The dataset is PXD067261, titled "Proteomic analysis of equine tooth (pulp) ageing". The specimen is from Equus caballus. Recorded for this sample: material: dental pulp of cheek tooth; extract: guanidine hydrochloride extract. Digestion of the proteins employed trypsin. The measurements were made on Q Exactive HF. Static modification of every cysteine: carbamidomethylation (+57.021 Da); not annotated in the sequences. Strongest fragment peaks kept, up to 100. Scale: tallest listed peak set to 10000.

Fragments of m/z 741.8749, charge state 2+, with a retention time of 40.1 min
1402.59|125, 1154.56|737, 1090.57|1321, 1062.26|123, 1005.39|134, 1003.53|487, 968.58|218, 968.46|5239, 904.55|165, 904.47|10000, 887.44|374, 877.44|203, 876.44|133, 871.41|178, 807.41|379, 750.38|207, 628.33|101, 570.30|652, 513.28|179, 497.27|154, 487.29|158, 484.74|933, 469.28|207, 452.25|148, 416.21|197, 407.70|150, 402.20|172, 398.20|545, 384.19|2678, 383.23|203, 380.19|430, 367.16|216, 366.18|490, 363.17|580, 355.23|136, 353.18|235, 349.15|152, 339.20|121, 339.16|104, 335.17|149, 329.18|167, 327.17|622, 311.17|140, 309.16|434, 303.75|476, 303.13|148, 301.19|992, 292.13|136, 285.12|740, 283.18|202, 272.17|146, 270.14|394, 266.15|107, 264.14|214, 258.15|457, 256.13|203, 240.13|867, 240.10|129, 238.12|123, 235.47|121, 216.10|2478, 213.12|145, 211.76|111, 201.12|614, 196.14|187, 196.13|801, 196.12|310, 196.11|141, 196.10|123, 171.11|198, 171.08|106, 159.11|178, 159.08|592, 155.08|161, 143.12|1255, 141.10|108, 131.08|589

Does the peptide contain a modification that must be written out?
Yes, modified as follows: oxidation on M10.

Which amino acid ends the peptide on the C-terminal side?
Residue: arginine (R).

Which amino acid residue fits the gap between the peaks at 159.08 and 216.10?
They sit 57.02 apart, and that matches glycine (G) (residue mass 57.02).

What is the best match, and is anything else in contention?
SAGISVPGPM(ox)GPSGPR
Probability: 0.99

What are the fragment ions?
{"y2": 272.17, "y5": 513.28, "y6": 570.30, "y8^2+": 407.70, "y9": 871.41, "y10": 968.46, "y10^2+": 484.74, "b2": 159.08, "b3": 216.10, "b4": 329.18, "b5": 416.21, "b13": 1154.56, "y10-CH4SO": 904.47, "y11-CH4SO": 1003.53, "y12-CH4SO": 1090.57, "b4-H2O": 311.17, "b5-H2O": 398.20, "b6-H2O": 497.27, "a2": 131.08, "a4": 301.19, "int GIS-H2O": 240.13, "int GIS": 258.15, "int PSGP": 339.16}

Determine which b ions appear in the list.
b2, b3, b4, b5 and b13.

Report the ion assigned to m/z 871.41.
At m/z 871.41 the ion is y9, which denotes the last 9 residues (GPMGPSGPR), charge 1+.

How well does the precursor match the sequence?
theoretical_mz=741.8721; error=+3.8 ppm.

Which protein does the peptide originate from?
Collagen type I alpha 1 chain (COL1A1, A0A9L0RB71), residues 163 to 178.